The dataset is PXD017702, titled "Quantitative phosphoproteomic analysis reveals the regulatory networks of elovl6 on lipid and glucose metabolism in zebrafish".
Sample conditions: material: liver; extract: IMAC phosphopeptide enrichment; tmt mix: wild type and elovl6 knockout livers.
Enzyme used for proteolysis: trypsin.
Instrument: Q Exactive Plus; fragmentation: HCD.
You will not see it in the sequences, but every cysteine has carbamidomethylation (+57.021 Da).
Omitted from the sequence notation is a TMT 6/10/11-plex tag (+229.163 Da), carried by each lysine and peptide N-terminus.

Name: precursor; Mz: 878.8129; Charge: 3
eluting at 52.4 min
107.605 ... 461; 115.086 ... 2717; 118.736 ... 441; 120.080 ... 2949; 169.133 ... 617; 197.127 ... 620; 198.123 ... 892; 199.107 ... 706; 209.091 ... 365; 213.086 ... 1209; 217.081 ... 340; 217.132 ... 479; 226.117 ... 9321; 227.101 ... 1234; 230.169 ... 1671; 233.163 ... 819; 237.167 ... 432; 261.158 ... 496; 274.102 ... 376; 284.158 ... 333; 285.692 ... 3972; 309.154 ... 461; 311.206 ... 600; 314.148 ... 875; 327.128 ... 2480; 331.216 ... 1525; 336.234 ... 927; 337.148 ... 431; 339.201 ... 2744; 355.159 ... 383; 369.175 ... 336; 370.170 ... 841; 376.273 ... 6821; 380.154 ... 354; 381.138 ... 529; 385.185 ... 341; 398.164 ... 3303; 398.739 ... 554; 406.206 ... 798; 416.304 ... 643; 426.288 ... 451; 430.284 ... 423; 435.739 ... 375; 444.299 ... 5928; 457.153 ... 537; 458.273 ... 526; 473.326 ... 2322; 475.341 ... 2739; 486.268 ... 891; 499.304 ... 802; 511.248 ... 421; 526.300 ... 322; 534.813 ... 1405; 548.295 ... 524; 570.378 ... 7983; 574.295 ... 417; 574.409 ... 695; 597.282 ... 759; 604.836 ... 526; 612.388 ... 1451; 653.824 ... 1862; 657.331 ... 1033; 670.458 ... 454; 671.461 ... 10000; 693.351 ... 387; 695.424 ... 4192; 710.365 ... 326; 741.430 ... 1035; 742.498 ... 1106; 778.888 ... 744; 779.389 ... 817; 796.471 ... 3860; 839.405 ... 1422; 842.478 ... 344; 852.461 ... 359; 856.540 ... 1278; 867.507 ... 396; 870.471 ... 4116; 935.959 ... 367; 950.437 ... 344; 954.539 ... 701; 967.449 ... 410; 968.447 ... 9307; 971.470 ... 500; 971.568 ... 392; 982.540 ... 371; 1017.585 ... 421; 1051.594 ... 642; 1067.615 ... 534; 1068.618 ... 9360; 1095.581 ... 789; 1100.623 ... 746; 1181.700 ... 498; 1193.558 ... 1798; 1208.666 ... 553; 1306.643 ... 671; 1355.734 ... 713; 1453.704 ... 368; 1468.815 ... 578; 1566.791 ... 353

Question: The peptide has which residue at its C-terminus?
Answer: K = lysine.

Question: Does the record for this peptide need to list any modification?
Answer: Yes (phosphorylation on S3).

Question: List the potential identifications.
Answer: SIS(ph)IEEPQLFIPDNAPVVK (confidence 98%)

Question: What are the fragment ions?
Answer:
120.08 imm. F
169.13 internal PV-CO
197.13 internal PV
198.12 internal PQ-CO
199.11 internal EP-CO
209.09 internal EP-H2O
213.09 internal PD
226.12 internal PQ
227.10 internal EP
230.17 intact tag
233.16 internal LF-CO
261.16 internal LF
327.13 internal PDN
336.23 y4++
337.15 internal EPQ-H2O
339.20 internal PQL
355.16 internal EPQ
376.27 y1
398.16 internal PDNA
430.28 b2
475.34 y2
486.27 internal PQLF
499.30 b3-H3PO4
526.30 y8-NH3++
534.81 y8++
574.41 y3
597.28 b3
612.39 b4-H3PO4
671.46 y4
710.37 b4
741.43 b5-H3PO4
742.50 y5
839.41 b5
856.54 y6
870.47 b6-H3PO4
950.44 b6-H2O
954.54 y7-NH3
968.45 b6
971.57 y7
1051.59 y8-NH3
1068.62 y8
1095.58 b8-H3PO4
1181.70 y9
1193.56 b8
1208.67 b9-H3PO4
1306.64 b9
1355.73 b10-H3PO4
1453.70 b10
1468.82 b11-H3PO4
1566.79 b11

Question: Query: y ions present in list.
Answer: y1, y2, y3, y4, y5, y6, y7, y8 and y9.

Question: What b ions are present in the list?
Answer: b2, b3, b4, b5, b6, b8, b9, b10 and b11.

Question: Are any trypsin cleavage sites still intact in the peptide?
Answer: No site was missed.